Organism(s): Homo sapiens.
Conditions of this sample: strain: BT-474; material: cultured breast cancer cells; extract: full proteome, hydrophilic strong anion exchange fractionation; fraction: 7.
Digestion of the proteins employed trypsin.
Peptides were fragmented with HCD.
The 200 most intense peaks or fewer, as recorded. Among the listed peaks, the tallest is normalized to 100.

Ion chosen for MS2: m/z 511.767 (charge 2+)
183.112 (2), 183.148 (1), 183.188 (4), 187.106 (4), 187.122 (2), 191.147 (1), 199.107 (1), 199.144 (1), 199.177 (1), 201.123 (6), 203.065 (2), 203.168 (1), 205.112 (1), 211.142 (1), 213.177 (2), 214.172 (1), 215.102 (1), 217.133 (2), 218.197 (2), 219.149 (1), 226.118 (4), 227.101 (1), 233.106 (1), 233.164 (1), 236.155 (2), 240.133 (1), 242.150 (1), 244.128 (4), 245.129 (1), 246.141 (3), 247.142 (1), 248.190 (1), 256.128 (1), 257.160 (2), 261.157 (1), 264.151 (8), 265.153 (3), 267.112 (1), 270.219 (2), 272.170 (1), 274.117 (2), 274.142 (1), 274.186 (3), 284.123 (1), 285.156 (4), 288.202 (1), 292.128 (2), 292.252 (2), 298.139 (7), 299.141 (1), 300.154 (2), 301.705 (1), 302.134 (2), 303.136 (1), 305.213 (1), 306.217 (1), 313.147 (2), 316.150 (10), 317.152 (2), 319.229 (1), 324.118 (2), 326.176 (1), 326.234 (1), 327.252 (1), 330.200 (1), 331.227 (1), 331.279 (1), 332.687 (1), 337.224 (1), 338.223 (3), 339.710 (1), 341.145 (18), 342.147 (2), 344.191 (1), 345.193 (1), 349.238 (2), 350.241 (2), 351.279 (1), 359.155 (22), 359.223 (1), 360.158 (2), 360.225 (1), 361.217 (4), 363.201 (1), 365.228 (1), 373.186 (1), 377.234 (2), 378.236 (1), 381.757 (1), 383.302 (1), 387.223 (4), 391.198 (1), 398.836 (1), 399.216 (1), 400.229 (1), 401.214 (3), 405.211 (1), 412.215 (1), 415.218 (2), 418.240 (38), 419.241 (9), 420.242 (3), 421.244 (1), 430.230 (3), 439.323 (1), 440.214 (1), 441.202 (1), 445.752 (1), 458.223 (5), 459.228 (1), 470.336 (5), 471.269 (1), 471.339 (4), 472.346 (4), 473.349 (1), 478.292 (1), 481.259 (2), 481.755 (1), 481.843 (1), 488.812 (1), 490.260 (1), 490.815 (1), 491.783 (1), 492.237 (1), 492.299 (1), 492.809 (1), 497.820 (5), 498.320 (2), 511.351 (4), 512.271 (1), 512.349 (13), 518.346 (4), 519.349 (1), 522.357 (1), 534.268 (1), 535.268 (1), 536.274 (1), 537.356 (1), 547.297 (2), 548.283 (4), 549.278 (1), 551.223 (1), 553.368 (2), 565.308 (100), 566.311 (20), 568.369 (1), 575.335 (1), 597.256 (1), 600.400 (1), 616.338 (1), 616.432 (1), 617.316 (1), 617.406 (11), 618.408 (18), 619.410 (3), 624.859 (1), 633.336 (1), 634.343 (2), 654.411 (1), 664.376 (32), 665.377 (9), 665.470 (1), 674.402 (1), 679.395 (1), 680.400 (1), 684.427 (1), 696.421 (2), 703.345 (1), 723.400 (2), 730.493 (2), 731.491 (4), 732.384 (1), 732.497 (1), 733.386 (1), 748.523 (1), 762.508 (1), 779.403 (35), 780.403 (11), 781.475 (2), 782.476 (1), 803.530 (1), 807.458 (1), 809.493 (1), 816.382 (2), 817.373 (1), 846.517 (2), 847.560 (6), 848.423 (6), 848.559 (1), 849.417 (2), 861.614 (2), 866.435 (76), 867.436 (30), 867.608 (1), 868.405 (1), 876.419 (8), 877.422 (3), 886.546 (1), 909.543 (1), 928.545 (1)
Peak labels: 274.186: y2+ +VR; 361.217: y3+ +S; 418.240: y4+ +G; 565.308: y5+ +F; 664.376: y6+ +V; 779.403: y7+ +D; 866.435: y8+ +S; 244.128: b2+ +[+43.0058]-LS; 359.155: b3+ +D; 458.223: b4+ +V; 257.160: y2-NH3+; 344.191: y3-NH3+; 400.229: y4-H2O+; 401.214: y4-NH3+; 547.297: y5-H2O+; 548.283: y5-NH3+; 226.118: b2-H2O+; 341.145: b3-H2O+; 440.214: b4-H2O+; 430.230: a4+; 187.106: internal SV; 203.065: internal SD; 215.102: internal DV; 219.149: internal VF-CO; 247.142: internal VF; 274.117: internal FGS-H2O; 284.123: internal SDV-H2O; 292.128: internal FGS; 302.134: internal SDV; 391.198: internal VFGS; 245.129: b2+ 13C; 303.136: internal SDV 13C; 342.147: b3-H2O+ 13C; 360.158: b3+ 13C; 419.241: y4+ 13C; 420.242: y4+ 13C2; 421.244: y4+ 13C3; 459.228: b4+ 13C; 566.311: y5+ 13C; 665.377: y6+ 13C; 780.403: y7+ 13C; 867.436: y8+ 13C
Matches:
1) [+43.0058]-LSDVFGSVR (firm, 99%)
Mods: carbamylation on the N-terminus
Chemical formula: C44H71N13O15
Calculated mass: 1021.5193 Da
Protein match: General transcription factor 3C polypeptide 4 (GTF3C4, Q9UKN8)
Protein positions: 468-476
Organism: Homo sapiens
Observed mass: 1021.519 Da